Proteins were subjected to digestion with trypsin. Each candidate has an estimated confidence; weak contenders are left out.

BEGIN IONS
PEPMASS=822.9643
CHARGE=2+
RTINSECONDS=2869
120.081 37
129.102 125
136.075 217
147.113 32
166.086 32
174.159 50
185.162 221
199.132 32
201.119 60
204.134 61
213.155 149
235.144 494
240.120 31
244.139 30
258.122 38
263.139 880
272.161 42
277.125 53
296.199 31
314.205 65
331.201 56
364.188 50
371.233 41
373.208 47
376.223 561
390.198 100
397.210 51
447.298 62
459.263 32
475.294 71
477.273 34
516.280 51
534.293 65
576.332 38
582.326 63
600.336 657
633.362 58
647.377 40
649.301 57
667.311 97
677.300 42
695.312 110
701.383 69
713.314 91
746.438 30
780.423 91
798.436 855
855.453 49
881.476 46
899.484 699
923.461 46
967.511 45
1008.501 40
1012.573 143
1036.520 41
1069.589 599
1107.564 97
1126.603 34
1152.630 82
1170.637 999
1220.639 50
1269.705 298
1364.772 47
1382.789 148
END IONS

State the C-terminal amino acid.
Lysine [K].

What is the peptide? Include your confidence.
YVLVTGITPTPLGEGK (prob. 99%)

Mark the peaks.
y_1-18 = 129.102; immonium Y = 136.075; y_1 = 147.113; y_2 = 204.134; a_2 = 235.144; b_2 = 263.139; internal-TGI = 272.161; internal-LVT-18 = 296.199; internal-LVT = 314.205; internal-TGIT = 373.208; b_3 = 376.223; y_4 = 390.198; internal-TPTP = 397.210; a_4 = 447.298; b_4 = 475.294; y_6-18 = 582.326; y_6 = 600.336; b_6 = 633.362; y_7 = 701.383; b_7 = 746.438; y_8-18 = 780.423; y_8 = 798.436; y_9-18 = 881.476; y_9 = 899.484; y_10 = 1012.573; y_11 = 1069.589; y_12-18 = 1152.630; y_12 = 1170.637; y_13 = 1269.705; y_14-18 = 1364.772; y_14 = 1382.789

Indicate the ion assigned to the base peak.
m/z 1170.637 corresponds to y_12, i.e. the last 12 residues (TGITPTPLGEGK), charge 1+.